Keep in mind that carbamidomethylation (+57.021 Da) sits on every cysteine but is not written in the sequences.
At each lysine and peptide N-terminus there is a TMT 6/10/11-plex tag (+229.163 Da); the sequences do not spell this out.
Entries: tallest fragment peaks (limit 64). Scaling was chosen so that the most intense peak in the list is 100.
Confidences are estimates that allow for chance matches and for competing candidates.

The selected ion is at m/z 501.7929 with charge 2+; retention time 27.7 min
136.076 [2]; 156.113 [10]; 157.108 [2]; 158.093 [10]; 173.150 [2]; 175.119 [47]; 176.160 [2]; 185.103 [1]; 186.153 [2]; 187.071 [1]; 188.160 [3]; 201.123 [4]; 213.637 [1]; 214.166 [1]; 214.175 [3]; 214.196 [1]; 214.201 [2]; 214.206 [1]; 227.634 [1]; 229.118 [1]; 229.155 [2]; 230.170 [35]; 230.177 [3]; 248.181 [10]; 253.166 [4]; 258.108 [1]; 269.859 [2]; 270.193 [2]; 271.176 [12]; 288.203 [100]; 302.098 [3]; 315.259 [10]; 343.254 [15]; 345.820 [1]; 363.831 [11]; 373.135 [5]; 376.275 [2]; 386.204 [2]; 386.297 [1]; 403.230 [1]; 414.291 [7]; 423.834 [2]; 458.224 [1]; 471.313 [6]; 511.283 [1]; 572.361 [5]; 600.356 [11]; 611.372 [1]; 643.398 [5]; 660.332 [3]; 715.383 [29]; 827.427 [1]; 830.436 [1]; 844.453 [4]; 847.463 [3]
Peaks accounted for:
| m/z | ion |
|---|---|
| 175.119 | y1 +R |
| 288.203 | y2 +I |
| 403.230 | y3 +D |
| 660.332 | y6 +AGE |
| 343.254 | b1 +L |
| 414.291 | b2 +A |
| 471.313 | b3 +G |
| 600.356 | b4 +E |
| 715.383 | b5 +D |
| 157.108 | y1-H2O |
| 158.093 | y1-NH3 |
| 270.193 | y2-H2O |
| 271.176 | y2-NH3 |
| 386.204 | y3-NH3 |
| 315.259 | a1 |
| 386.297 | a2 |
| 572.361 | a4 |
| 187.071 | internal GE |
| 201.123 | internal DI-CO |
| 229.118 | internal DI |
| 258.108 | internal AGE |
| 302.098 | internal GED |
| 373.135 | internal AGED |
| 230.170 | tag ion |
Best match: LAGEDIR
Assignment confidence: 95%
Modified residues: only the fixed ones | Elemental formula: C40[13C]4H76N11[15N]O14 | Monoisotopic mass: 1001.5708 Da | Error: +0.4 ppm | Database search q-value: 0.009 | Source protein: Brain-enriched guanylate kinase-associated protein (Begain, Q68EF6) | Protein positions: 408-414 | Organism: Mus musculus | Neutral mass: 1001.571 Da | Residues whose order the peaks leave open: none

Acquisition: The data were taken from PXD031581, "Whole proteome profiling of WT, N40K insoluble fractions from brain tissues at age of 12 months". The sample originates from Mus musculus. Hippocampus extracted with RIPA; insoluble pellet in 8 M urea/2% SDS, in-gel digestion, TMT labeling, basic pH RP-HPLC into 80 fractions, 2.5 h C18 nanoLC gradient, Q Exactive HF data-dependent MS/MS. Recorded for this sample: run type: fraction series; material: hippocampus; time: 12 months of age; extract: RIPA-insoluble fraction (8 M urea, 2% SDS); tmt mix: wild type and N40K transgenic; fraction: 30. Enzyme: trypsin. How were the spectra acquired? On Q Exactive HF, using HCD.